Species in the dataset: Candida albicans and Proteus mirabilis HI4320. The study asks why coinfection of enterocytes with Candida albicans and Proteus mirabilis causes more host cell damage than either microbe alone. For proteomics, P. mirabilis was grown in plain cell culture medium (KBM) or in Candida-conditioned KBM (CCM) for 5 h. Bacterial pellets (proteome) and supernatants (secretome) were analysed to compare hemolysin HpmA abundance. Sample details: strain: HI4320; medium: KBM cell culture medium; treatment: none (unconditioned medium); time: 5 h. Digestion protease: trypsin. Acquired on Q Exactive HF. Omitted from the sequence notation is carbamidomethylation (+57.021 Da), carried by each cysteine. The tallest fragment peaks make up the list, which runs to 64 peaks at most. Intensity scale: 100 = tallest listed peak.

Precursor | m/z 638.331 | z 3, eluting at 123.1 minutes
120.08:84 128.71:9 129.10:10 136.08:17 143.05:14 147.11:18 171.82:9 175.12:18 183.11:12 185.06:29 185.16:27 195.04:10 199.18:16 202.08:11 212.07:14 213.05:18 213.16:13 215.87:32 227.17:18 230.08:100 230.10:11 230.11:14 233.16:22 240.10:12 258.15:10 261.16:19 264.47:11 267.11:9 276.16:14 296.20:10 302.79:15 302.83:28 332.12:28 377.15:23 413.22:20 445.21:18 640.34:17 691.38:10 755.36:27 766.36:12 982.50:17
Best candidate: DNFLLVTQNIDNLHEK - very high
Calculated monoisotopic mass: 1911.9690 Da; Backbone bonds with an ion: 8 of 15; Protein match: NAD-dependent protein deacylase (npdA, B4EVF5); Location: 125-140; Precursor neutral mass: 1911.971 Da
Marked peaks: y1 147.11, y2 276.16, y3 413.22, y5 640.34, y6 755.36, y8 982.50, b2 230.08, b3 377.15, y1-H2O 129.10, y2-H2O 258.15, b2-H2O 212.07, b2-NH3 213.05, a2 202.08, internal LV-CO 185.16, internal LL-CO 199.18, internal LV 213.16, internal LL 227.17, internal TQ 230.11, internal FL-CO 233.16, internal FL 261.16, internal HE 267.11, Imm-F 120.08